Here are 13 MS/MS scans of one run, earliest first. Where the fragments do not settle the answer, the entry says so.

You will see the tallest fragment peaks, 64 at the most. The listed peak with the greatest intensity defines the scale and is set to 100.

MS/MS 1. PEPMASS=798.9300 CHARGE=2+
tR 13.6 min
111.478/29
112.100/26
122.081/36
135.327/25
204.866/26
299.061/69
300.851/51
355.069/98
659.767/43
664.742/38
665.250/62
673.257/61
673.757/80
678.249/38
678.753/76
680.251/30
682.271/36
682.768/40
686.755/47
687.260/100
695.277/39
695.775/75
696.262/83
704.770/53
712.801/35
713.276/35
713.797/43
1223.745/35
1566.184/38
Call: no peptide assigned

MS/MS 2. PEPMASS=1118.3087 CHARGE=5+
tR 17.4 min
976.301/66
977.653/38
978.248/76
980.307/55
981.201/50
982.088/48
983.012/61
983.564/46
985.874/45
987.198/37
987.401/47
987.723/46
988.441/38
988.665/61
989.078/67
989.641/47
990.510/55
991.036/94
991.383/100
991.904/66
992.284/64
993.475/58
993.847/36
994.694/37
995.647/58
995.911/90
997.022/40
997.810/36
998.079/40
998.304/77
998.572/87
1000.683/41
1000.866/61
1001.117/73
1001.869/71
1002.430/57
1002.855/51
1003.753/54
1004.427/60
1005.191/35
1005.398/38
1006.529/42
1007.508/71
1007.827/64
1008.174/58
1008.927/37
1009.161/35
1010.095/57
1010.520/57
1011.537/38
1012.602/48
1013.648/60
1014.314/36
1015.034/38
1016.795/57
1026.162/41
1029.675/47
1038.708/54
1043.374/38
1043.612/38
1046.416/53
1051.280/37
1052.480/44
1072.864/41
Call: unknown

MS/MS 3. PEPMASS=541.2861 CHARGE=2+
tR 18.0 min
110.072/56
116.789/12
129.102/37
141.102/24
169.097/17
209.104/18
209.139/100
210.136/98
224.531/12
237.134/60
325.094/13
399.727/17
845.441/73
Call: HVPSTDGQLK
Confidence: 60%
Assigned peaks: 845.441 y8, 237.134 b2, 129.102 y1-H2O, 209.139 a2, 110.072 H immonium

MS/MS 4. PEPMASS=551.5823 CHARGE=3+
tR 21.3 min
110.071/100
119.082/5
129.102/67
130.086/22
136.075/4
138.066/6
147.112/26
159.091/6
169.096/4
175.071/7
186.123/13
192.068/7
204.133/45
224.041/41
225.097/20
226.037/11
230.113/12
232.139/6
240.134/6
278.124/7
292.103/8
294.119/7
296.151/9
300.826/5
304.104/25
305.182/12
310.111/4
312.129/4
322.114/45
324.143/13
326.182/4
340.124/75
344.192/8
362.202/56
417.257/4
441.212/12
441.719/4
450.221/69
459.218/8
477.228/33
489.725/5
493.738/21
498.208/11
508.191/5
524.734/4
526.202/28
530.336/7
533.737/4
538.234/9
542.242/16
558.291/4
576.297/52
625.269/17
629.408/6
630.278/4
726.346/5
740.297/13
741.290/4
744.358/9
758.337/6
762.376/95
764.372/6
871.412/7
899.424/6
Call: unidentified
A peptide near this m/z would explain some peaks: DSHWVDGTGK (2+), giving 147.112 y1, 204.133 y2, 305.182 y3, 340.124 b3, 362.202 y4, 477.228 y5, 526.202 b4, 576.297 y6, 625.269 b5, 740.297 b6, 762.376 y7

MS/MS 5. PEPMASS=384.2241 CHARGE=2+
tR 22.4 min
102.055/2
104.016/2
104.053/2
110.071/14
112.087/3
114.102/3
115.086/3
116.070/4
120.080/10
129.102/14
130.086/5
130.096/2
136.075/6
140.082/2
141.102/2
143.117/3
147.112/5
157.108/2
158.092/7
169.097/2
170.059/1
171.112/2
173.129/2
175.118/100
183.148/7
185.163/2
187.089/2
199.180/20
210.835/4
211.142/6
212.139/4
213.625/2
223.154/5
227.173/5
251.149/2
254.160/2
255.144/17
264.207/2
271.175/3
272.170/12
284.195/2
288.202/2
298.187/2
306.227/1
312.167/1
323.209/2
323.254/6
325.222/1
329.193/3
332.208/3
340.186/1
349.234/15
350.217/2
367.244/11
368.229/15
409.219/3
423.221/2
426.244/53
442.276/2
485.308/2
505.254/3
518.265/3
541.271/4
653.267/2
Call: LIDPGPR
Confidence: 80%
Assigned peaks: 175.118 y1, 272.170 y2, 329.193 y3, 426.244 y4, 213.625 y4^2+, 541.271 y5, 227.173 b2, 157.108 y1-H2O, 158.092 y1-NH3, 254.160 y2-H2O, 255.144 y2-NH3, 312.167 y3-NH3, 409.219 y4-NH3, 199.180 a2, 112.087 R-NH3 immonium

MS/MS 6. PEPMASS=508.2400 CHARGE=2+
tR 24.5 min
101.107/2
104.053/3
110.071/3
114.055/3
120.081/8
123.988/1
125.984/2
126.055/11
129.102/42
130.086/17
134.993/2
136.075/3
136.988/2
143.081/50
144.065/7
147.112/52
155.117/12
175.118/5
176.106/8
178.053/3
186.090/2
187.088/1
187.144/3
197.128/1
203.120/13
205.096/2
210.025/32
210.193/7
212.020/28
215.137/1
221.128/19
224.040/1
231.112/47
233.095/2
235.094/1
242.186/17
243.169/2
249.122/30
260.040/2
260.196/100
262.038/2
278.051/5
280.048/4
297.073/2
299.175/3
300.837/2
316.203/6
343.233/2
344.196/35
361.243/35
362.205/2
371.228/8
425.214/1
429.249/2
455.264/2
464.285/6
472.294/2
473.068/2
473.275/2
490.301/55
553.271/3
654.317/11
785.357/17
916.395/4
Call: VMMTYQSR
Confidence: 75%
Assigned peaks: 175.118 y1, 553.271 y4, 654.317 y5, 785.357 y6, 916.395 y7, 231.112 b2, 203.120 a2, 104.053 M immonium, 136.075 Y immonium

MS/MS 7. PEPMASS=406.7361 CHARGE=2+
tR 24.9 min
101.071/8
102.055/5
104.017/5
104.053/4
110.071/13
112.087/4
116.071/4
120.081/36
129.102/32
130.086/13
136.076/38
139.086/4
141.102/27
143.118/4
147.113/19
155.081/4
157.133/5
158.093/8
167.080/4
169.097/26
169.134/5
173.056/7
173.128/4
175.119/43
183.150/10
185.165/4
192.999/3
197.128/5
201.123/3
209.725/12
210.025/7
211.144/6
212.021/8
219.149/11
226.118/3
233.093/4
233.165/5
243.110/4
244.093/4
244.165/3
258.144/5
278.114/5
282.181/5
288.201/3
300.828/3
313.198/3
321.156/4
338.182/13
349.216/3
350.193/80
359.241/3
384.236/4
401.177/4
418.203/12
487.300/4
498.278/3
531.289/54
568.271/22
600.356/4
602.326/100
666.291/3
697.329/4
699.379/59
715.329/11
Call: IPALNER
Confidence: 80%
Assigned peaks: 175.119 y1, 418.203 y3, 531.289 y4, 602.326 y5, 699.379 y6, 350.193 y6^2+, 211.144 b2, 282.181 b3, 158.093 y1-NH3, 401.177 y3-NH3, 183.150 a2, 141.102 int. PA-CO, 169.097 int. PA, 244.093 int. NE, 102.055 E immonium, 112.087 R-NH3 immonium

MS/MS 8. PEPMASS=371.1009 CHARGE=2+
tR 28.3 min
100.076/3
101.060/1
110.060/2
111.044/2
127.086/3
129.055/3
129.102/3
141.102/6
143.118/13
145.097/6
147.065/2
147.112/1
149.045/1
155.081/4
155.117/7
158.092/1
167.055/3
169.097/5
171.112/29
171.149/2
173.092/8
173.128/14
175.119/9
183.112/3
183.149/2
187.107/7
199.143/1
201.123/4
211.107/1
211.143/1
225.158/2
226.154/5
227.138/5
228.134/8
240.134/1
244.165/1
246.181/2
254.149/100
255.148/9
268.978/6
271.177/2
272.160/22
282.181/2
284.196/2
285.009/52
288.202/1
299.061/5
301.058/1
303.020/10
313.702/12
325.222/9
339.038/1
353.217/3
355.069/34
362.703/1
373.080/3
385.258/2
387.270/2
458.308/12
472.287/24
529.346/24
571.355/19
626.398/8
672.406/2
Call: no peptide assigned

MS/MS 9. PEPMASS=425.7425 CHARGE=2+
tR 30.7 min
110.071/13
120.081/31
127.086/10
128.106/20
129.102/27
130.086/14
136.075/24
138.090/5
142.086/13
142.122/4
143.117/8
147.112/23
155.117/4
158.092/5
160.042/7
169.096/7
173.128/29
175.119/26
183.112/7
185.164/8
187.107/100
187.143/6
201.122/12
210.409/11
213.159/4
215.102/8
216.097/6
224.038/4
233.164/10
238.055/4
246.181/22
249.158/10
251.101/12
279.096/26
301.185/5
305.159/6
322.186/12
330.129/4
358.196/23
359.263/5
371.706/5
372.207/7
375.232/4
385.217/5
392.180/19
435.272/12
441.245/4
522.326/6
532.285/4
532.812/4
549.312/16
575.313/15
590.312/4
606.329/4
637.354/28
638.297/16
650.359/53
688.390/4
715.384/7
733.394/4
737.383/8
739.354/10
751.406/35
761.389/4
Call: VTTNIFR
Confidence: 98%
Calculated monoisotopic mass: 849.4709 Da
Assigned peaks: 175.119 y1, 322.186 y2, 435.272 y3, 549.312 y4, 650.359 y5, 751.406 y6, 201.122 b2, 158.092 y1-NH3, 305.159 y2-NH3, 532.285 y4-NH3, 733.394 y6-H2O, 183.112 b2-H2O, 173.128 a2, 120.081 F immonium

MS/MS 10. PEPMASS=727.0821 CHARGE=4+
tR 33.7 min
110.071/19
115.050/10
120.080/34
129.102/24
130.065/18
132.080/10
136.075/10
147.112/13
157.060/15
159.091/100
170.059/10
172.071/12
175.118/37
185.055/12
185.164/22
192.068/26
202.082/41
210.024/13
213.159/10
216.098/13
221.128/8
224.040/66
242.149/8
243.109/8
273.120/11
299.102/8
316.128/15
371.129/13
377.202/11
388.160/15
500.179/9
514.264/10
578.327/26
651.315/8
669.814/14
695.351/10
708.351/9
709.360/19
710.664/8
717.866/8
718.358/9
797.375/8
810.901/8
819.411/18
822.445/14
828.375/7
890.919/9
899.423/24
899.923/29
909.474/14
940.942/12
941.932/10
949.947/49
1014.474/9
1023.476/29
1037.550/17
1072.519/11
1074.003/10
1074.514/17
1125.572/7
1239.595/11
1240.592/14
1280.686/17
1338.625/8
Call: no peptide assigned

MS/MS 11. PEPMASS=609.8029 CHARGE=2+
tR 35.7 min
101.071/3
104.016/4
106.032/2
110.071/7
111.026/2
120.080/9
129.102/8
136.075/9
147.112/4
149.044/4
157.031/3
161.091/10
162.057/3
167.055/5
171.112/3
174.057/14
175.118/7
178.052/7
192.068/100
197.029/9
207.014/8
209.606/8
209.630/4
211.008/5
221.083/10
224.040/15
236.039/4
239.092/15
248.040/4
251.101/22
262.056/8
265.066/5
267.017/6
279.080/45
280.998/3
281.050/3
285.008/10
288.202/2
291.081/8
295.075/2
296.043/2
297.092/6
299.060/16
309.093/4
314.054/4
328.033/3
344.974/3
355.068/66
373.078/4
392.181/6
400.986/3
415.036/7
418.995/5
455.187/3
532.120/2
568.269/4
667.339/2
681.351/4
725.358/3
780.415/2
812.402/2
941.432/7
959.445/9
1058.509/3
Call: DYLITHSEVAA
Confidence: 30%
Assigned peaks: 161.091 y2, 392.181 b3, 959.445 b8, 1058.509 b9, 725.358 b6-H2O, 812.402 b7-H2O, 941.432 b8-H2O, 251.101 a2, 110.071 H immonium, 136.075 Y immonium

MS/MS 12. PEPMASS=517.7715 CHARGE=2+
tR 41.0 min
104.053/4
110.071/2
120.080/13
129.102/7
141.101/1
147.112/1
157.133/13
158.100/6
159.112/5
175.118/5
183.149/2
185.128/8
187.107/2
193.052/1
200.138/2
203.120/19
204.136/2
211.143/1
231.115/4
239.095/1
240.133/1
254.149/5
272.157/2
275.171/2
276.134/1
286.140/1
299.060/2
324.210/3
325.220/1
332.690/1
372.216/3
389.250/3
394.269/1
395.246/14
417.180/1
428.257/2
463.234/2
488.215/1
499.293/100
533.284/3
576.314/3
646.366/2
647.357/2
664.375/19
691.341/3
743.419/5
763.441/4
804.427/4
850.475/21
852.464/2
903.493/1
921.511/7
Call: MVIDLNMAK
Confidence: 90%
Calculated monoisotopic mass: 1033.5300 Da
Assigned peaks: 147.112 y1, 463.234 y4, 576.314 y5, 691.341 y6, 804.427 y7, 903.493 y8, 231.115 b2, 129.102 y1-H2O, 200.138 y2-H2O, 203.120 a2, 104.053 M immonium

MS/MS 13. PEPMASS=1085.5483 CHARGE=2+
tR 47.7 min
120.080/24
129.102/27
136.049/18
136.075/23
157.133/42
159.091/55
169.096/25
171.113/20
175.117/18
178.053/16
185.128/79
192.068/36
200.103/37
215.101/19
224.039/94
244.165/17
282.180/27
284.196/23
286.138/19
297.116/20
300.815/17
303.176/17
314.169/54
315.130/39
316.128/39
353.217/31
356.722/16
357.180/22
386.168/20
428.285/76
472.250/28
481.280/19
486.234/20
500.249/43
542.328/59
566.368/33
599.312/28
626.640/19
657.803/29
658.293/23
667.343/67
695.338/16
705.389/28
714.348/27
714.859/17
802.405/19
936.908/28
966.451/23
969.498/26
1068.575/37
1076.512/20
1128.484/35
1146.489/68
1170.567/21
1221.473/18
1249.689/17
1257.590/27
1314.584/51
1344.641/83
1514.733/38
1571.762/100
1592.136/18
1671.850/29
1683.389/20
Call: unassigned

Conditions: Proteolysis was carried out with trypsin. Instrument used: Q Exactive HF.